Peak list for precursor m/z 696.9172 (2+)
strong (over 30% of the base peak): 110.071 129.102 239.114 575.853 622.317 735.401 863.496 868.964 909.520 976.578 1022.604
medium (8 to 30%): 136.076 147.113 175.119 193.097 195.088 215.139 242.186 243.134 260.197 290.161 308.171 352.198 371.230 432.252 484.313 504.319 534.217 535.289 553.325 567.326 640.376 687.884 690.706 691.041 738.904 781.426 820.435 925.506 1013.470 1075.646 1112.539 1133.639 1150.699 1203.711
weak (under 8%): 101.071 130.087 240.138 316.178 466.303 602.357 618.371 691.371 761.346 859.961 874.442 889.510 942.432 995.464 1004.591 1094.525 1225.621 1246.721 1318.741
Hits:
1) LEKIKYNPFLK (prob. 99%)
Modified residues: none
Mass error: +1.6 ppm
Source protein: Large ribosomal subunit protein bL33 (rpmG, B2ULP6)
Protein positions: 38-48
Taxon: Akkermansia muciniphila
Observed mass: 1391.820 Da
Residues the ladder does not order: Y6-N7, P8-F9
What each peak is:
129.10	y_1-H2O
130.09	y_1-NH3
136.08	imm(Y)
147.11	y_1
215.14	a_2
242.19	y_2-H2O
243.13	b_2
260.20	y_2
371.23	b_3
466.30	b_4-H2O
484.31	b_4
504.32	y_4
567.33	b_9²⁺
575.85	y_9²⁺
640.38	y_10²⁺
781.43	y_6
889.51	b_7
909.52	y_7
1022.60	y_8
1133.64	b_9
1150.70	y_9
1246.72	b_10
Probably mixed in: HTLPYGTDGAVIKISSTATR [z=3] - y_1 175.12, b_2 239.11, b_3 352.20, y_6 622.32, y_7 735.40, y_8 863.50, b_9 942.43, y_9 976.58, b_10 1013.47, y_10 1075.65, b_11 1112.54, y_12 1203.71, b_12 1225.62, y_13 1318.74

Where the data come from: Organism: Akkermansia muciniphila ATCC BAA-835. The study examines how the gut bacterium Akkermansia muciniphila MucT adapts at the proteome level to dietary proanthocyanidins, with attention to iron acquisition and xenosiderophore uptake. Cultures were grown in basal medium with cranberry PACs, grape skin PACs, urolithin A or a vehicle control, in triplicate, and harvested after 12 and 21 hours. Sample conditions: strain: MucT (ATCC BAA-835); material: cells; medium: basal medium; treatment: vehicle control; time: 12 h. Proteolysis was carried out with trypsin. Fragmentation: HCD; instrument: Orbitrap Exploris 480.